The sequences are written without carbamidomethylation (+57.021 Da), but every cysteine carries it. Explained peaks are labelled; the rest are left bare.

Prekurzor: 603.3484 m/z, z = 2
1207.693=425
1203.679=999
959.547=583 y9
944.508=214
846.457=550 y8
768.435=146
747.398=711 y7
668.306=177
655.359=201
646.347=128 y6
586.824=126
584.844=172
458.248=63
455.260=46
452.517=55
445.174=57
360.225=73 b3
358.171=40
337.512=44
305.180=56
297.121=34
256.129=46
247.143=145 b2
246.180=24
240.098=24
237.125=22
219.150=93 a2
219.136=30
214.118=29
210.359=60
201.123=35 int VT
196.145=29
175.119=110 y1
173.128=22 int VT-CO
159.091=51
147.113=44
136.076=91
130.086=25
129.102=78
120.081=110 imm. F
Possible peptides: {"FVLVTSVGVER": 0.99}
Modifications: none; Calculated monoisotopic mass: 1204.6816 Da; Cleavages seen: 5 of 10; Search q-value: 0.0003; Protein: NAD(P)-binding domain-containing protein (CHLRE_03g181250v5, A0A2K3DXT0); Position in protein: 157-167; Stretches of unproven order: F1-V2, S6-E10

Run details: The biological material was derived from Chlamydomonas reinhardtii. Experimental condition: material: cells, membrane-enriched pellet; treatment: UV-B; time: 16 h; medium: High Salt Medium. Cleavage enzyme: trypsin. Data were collected on Q Exactive HF.